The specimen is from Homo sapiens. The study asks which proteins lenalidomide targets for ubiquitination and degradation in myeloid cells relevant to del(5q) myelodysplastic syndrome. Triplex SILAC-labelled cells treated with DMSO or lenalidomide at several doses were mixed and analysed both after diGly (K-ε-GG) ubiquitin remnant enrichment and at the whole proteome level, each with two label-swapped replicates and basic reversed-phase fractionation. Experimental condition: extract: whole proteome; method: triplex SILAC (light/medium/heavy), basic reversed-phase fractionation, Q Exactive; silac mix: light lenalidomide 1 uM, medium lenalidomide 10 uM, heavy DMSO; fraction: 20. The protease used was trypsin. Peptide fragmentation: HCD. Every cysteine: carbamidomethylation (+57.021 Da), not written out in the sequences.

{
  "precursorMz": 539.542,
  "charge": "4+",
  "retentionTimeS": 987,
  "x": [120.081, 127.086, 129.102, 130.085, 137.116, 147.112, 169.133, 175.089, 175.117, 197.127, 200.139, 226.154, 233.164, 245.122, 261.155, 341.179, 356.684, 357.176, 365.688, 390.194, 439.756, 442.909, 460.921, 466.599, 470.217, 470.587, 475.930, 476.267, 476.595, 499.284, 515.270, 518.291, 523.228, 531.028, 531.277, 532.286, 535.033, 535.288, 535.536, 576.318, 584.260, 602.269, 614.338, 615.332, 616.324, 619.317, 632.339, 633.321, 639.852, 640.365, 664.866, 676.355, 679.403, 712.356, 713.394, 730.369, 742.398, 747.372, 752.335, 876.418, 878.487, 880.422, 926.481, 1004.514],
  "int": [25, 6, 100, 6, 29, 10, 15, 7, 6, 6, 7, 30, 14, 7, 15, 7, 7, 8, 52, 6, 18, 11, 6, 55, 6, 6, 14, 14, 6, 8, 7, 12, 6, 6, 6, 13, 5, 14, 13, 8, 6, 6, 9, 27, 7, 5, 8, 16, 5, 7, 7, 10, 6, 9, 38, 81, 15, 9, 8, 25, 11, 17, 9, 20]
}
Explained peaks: 129.102 y1-H2O | 730.369 y6 | 365.688 y6^2+ | 713.394 b12^2+ | 226.154 internal KP | 615.332 b10^2+ | 120.081 Imm-F | 876.418 b7 | 1004.514 b8 | 633.321 y5 | 261.155 b2 | 169.133 internal PV-CO | 476.267 b12^3+ 13C | 535.288 p-NH3^4+ | 475.930 b12^3+ | 233.164 a2 | 532.286 b4 | 535.536 p-NH3^4+ 13C | 518.291 y4 | 442.909 b11^3+ | 147.112 y1 | 747.372 b6 | 926.481 y8 | 712.356 y6-H2O | 576.318 y10^2+ | 357.176 y6-NH3^2+ | 632.339 b16^3+ | 356.684 y6-H2O^2+ | 640.365 y11^2+ | 341.179 internal PDK | 130.085 y1-NH3 | 390.194 y3 | 197.127 internal PV | 535.033 p-H2O^4+ | 619.317 b5
Candidate peptides:
* FIRDSQEKPKPVPDKENK: 99%
Modifications: none | Formula: C95H155N27O30 | Calculated monoisotopic mass: 2154.1433 Da | Matched intensity: 69% | Bond coverage: 14 of 17 | From protein: Antiviral innate immune response receptor RIG-I (RIGI, O95786) | Taxon: Homo sapiens | Neutral mass: 2154.139 Da | Order not fixed by the main ion series: F1-I2, R3-D4, P9-K10